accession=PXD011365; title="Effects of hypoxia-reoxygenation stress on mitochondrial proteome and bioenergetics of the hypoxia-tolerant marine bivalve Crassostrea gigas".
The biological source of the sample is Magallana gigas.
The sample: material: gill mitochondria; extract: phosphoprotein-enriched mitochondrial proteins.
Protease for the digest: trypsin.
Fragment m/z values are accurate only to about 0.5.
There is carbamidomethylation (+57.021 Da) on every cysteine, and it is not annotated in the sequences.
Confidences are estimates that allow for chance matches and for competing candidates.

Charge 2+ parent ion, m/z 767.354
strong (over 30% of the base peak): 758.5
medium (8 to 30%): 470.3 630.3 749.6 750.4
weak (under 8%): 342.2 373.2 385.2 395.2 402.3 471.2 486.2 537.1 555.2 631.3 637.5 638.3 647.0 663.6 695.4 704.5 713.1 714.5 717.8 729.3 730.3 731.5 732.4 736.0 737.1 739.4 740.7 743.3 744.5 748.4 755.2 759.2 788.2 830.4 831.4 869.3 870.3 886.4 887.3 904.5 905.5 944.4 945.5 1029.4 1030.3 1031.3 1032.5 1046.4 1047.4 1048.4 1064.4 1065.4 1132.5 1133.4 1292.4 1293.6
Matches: {"QICTSNTVCPPEK": 0.99}
Mods: only the fixed ones | Explained intensity: 72% | Bond coverage: 8 of 12 | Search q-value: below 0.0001 | Measured neutral mass: 1532.693 Da | Order taken from the database: Q1-I2, P10-K13
Peak identities: 758.5 -> prec-H2O++, 470.3 -> y4+, 630.3 -> y5+, 1064.4 -> b9+, 1292.4 -> y11+, 1031.3 -> y9+, 1047.4 -> b9-NH3+, 729.3 -> y6+, 944.4 -> y8+, 887.3 -> b8-NH3+, 830.4 -> y7+, 471.2 -> y4+ isotope, 1132.5 -> y10+, 631.3 -> y5+ isotope, 1293.6 -> y11+ isotope, 647.0 -> y11++, 904.5 -> b8+, 1046.4 -> b9-H2O+, 886.4 -> b8-H2O+, 1133.4 -> y10+ isotope, 1048.4 -> b9-NH3+ isotope, 1065.4 -> b9+ isotope, 1032.5 -> y9+ isotope, 831.4 -> y7+ isotope, 945.5 -> y8+ isotope, 730.3 -> y6+ isotope, 905.5 -> b8+ isotope